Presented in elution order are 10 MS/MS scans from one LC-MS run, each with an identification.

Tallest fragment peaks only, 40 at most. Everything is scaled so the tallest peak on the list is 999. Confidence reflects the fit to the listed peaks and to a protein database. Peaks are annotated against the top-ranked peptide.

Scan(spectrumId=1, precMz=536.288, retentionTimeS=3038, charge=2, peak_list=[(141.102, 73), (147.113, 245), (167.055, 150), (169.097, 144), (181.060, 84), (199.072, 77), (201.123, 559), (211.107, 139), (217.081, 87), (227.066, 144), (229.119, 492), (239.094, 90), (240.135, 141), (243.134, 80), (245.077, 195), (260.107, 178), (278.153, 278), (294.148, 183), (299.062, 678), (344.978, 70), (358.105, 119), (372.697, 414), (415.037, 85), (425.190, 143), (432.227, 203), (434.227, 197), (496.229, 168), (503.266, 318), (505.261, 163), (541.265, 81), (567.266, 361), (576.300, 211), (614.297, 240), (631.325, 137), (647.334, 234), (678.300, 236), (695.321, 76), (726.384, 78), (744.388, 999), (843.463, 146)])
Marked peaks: 147.11 y1 +K | 434.23 y4 +TEG | 505.26 y5 +A | 576.30 y6 +A | 647.33 y7 +A | 744.39 y8 +P | 372.70 y8 2+ | 843.46 y9 +V | 229.12 b2 +EV | 726.38 y8-H2O | 211.11 b2-H2O | 201.12 a2 | 141.10 internal PA-CO | 169.10 internal PA | 240.14 internal PAA | 541.27 internal PAAATE
Call: EVVPAAATEGK
How sure: 99%
Runners-up: none found
Order not shown by the fragments: E1-V2, T8-G10
Apparently also in the isolation window: EDMQAAM(+15.99)MK [z=2] - 245.08 b2 | 278.15 y2 | 425.19 y3 | 496.23 y4 | 567.27 y5 | 695.32 y6

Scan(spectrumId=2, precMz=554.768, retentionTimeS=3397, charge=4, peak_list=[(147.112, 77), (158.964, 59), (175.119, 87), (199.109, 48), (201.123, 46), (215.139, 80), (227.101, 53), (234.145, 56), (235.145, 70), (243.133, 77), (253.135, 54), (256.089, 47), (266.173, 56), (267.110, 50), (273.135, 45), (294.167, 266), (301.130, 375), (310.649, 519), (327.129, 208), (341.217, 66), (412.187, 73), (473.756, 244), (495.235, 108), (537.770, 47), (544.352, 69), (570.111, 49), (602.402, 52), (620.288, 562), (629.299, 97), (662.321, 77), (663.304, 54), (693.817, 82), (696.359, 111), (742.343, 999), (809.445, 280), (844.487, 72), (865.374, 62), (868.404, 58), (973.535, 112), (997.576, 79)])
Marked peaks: 175.12 y1 +R | 629.30 y9 2+ | 693.82 y10 2+ +E | 742.34 y11 2+ +P | 495.24 y11 3+ | 294.17 b2 +RH | 253.14 b4 2+ +PN | 620.29 b5 +D | 310.65 b5 2+ | 266.17 a2 | 199.11 internal PE-CO | 215.14 internal LE-CO | 227.10 internal PE | 243.13 internal LE | 327.13 internal PND
Call: RHPNDIPENERDYYLER
How sure: 90%
Runners-up: none found
Order not shown by the fragments: R1-H2, P3-N4, N9-E16

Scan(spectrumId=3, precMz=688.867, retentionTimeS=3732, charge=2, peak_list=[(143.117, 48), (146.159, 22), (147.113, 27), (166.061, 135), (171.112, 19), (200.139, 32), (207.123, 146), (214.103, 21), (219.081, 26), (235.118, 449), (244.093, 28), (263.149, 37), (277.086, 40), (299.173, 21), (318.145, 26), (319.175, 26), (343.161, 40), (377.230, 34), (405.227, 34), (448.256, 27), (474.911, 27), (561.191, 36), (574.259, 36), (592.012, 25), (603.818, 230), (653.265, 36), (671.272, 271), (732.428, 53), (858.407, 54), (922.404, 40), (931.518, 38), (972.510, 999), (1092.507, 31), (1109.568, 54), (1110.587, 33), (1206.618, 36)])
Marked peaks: 319.18 y3 +SGR | 972.51 y9 | 1109.57 y10 +H | 1206.62 y11 +P | 603.82 y11 2+ | 171.11 b2 +GI | 405.23 b4 +PH | 143.12 a2 | 377.23 a4 | 207.12 internal PH-CO | 235.12 internal PH
Call: GIPHPNIVTESGR
How sure: 90%
Runners-up: none found
Order not shown by the fragments: G1-I2, P5-E10, S11-R13

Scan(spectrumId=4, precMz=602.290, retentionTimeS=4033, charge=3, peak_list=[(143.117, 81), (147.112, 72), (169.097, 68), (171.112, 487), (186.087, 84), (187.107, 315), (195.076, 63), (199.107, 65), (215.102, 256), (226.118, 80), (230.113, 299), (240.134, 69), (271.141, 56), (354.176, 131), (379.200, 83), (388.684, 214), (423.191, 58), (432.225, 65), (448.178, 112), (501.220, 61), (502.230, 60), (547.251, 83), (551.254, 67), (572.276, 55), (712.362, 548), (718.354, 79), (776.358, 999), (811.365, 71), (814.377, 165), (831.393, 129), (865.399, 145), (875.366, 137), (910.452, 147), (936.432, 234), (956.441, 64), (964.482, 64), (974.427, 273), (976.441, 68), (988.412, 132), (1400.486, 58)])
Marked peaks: 147.11 y1 +K | 423.19 y3 +M(+15.99)E | 551.25 y4 +Q | 776.36 y6 +PQ | 388.68 y6 2+ | 215.10 b2 +VD | 547.25 b5 +GQF | 831.39 b8 +VAN | 712.36 y6-CH4SO | 956.44 y8-H2O | 814.38 b8-NH3 | 910.45 b9-H2O | 187.11 a2 | 143.12 internal VA-CO | 171.11 internal VA | 186.09 internal GQ | 199.11 internal PT | 226.12 internal PQ | 354.18 internal PQQ | 432.23 internal GQFV
Call: VDGQFVANPTPQQM(+15.99)EK
How sure: 90%
Runners-up: none found
Order not shown by the fragments: V1-D2, G3-F5, V6-N8, P9-T10, P11-Q12, M14-E15

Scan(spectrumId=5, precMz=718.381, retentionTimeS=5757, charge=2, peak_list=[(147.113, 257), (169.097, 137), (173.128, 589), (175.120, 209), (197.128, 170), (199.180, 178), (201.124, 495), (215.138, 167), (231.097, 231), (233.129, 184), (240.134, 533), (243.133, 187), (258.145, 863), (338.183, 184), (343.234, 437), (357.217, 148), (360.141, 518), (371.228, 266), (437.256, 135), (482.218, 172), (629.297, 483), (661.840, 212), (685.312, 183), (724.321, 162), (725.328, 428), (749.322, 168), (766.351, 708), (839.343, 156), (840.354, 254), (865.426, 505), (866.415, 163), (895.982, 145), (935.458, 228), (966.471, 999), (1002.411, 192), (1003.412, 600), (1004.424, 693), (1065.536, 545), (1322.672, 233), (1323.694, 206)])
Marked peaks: 147.11 y1 +K | 629.30 y5 | 766.35 y6 +H | 865.43 y7 +V | 966.47 y8 +T | 1065.54 y9 +V | 1322.67 y12 +SGL | 661.84 y12 2+ | 201.12 b2 +IS | 258.15 b3 +G | 371.23 b4 +L | 749.32 y6-NH3 | 240.13 b3-H2O | 173.13 a2 | 343.23 a4 | 338.18 internal TVH
Call: ISGLVTVHFGYDK
How sure: 99%
Runners-up: none found
Order not shown by the fragments: F9-D12

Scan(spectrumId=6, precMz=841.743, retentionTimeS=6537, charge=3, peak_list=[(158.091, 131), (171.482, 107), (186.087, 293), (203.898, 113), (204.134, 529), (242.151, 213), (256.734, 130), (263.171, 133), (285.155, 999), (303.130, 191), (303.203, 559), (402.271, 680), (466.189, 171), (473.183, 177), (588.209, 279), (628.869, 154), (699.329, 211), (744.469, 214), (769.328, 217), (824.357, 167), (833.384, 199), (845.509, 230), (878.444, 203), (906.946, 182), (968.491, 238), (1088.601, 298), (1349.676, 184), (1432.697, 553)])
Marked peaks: 204.13 y2 +GK | 303.20 y3 +V | 402.27 y4 +V | 744.47 y8 | 845.51 y9 +T | 1088.60 y11 +QD | 1432.70 y14 +PSC(+57.02) | 186.09 b2 +NA | 285.16 b3 +V | 158.09 a2 | 473.18 internal PSC(+57.02)Q | 588.21 internal PSC(+57.02)QD
Call: NAVIAAQM(+15.99)EFPSC(+57.02)QDTGTAIVVGK
How sure: 90%
Runners-up: none found
Order not shown by the fragments: N1-A2, I4-F10, P11-C13, Q14-D15, G17-I20, G23-K24

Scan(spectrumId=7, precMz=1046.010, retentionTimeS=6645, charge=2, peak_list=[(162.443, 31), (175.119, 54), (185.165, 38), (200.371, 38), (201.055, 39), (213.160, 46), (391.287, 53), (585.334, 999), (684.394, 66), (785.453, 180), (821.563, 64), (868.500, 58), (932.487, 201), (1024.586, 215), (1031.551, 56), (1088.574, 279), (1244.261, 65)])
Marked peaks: 175.12 y1 +R | 585.33 y5 | 684.39 y6 +V | 785.45 y7 +T | 932.49 y8 +M(+15.99) | 1031.55 y9 +V | 1088.57 y10 +G | 213.16 b2 +VI | 185.17 a2
Call: VIDDEGNM(+15.99)LGVM(+15.99)TVPEALR
How sure: 90%
Runners-up: none found
Order not shown by the fragments: V1-I2, D3-L9, P15-L18

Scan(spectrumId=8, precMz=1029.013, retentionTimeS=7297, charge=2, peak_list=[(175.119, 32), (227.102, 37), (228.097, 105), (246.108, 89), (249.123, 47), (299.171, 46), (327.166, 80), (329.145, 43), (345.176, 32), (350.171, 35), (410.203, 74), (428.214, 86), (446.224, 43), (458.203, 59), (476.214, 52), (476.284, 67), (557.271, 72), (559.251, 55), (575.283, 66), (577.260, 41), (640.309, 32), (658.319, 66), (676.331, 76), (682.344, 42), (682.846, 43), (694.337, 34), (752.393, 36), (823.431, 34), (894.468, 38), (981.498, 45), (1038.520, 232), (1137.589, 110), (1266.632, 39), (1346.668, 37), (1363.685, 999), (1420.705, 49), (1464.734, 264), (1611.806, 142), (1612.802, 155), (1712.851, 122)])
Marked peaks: 175.12 y1 +R | 476.28 y4 +TSL | 752.39 y6 +FE | 823.43 y7 +A | 894.47 y8 +A | 981.50 y9 +S | 1038.52 y10 +G | 1137.59 y11 +V | 1266.63 y12 +E | 1363.69 y13 +P | 682.34 y13 2+ | 1464.73 y14 +T | 1611.81 y15 +F | 1712.85 y16 +T | 246.11 b3 +SGT | 345.18 b4 +V | 446.22 b5 +T | 694.34 b7 +FT | 1346.67 y13-NH3 | 228.10 b3-H2O | 327.17 b4-H2O | 428.21 b5-H2O | 575.28 b6-H2O | 676.33 b7-H2O | 227.10 internal PE | 249.12 internal TF | 350.17 internal TFT | 682.85 y13 2+ isotope | 1612.80 y15 isotope
Call: SGTVTFTPEVGSAAFETSLR
How sure: 99%
Runners-up: none found
Order not shown by the fragments: S1-T3, F15-E16, T17-L19

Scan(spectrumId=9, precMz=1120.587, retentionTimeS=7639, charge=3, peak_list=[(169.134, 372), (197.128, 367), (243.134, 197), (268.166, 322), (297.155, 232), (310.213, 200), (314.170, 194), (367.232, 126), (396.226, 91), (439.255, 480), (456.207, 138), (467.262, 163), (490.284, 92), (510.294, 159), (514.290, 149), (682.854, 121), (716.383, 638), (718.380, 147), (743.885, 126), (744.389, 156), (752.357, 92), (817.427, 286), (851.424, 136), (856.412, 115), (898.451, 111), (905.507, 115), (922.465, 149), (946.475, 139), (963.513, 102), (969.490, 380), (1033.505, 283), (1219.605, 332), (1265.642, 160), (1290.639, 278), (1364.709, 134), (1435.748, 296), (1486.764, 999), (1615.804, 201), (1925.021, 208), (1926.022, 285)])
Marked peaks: 490.28 y4 | 716.38 y6 +PE | 817.43 y7 +T | 946.48 y8 +E | 1033.51 y9 +S | 1219.61 y11 +VS | 1290.64 y12 +A | 1486.76 y14 +PV | 743.89 y14 2+ | 1615.80 y15 +E | 1925.02 y18 +PVL | 243.13 b2 +LE | 314.17 b3 +A | 514.29 b5 +LS | 898.45 b9 | 969.49 b10 +A | 1265.64 b13 +PAQ | 1364.71 b14 +V | 1435.75 b15 +A | 169.13 internal PV-CO | 197.13 internal PV | 268.17 internal VAP | 297.16 internal PAQ | 310.21 internal PVL | 367.23 internal VAPV | 396.23 internal PAQV | 439.26 internal PVLE | 456.21 internal PSAEA | 467.26 internal PAQVA | 744.39 y14 2+ isotope | 1926.02 y18 isotope
Call: LEALSPSAEAPAQVAPVLEPVAVSSETPETELK
How sure: 99%
Runners-up: none found
Order not shown by the fragments: L1-E2, L4-S5, P6-E9, P11-Q13, P16-L18, P20-V21, V23-S24, P28-E29, T30-K33

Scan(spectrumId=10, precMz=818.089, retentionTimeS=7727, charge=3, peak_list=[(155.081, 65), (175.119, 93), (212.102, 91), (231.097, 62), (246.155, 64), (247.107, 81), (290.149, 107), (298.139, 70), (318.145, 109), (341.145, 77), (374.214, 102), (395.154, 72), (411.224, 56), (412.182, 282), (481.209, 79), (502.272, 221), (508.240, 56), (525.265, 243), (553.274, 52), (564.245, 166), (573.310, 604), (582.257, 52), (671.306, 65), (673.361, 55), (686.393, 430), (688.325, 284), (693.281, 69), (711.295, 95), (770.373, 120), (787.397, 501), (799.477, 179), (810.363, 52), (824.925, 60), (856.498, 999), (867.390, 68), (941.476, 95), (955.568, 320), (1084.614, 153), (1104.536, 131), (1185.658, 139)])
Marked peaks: 175.12 y1 +R | 246.16 y2 +A | 374.21 y3 +Q | 502.27 y4 +Q | 573.31 y5 +A | 686.39 y6 +I | 799.48 y7 +L | 856.50 y8 +G | 955.57 y9 +V | 1084.61 y10 +E | 1185.66 y11 +T | 212.10 b2 +NP | 341.15 b3 +E | 412.18 b4 +A | 525.27 b5 +I | 688.33 b6 +Y | 787.40 b7 +V | 941.48 b9 +PG | 1104.54 b10 +Y | 824.93 y15-NH3 2+ | 395.15 b4-NH3 | 508.24 b5-NH3 | 671.31 b6-NH3 | 770.37 b7-NH3 | 155.08 internal PG | 231.10 internal TE | 298.14 internal PEA | 318.15 internal PGY | 411.22 internal PEAI | 481.21 internal PGYY | 582.26 internal PGYYT | 711.30 internal PGYYTE
Call: NPEAIYVPGYYTEVGLIAQQAR
How sure: 99%
Runners-up: none found
Order not shown by the fragments: N1-P2, P8-G9

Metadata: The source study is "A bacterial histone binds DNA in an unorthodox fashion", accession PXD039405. Sample details: organism: Bdellovibrio bacteriovorus; material: cells; extract: whole cell extract; method: Q Exactive, HCD, 120 min gradient. The proteins had been digested by trypsin. Which fragmentation method? HCD.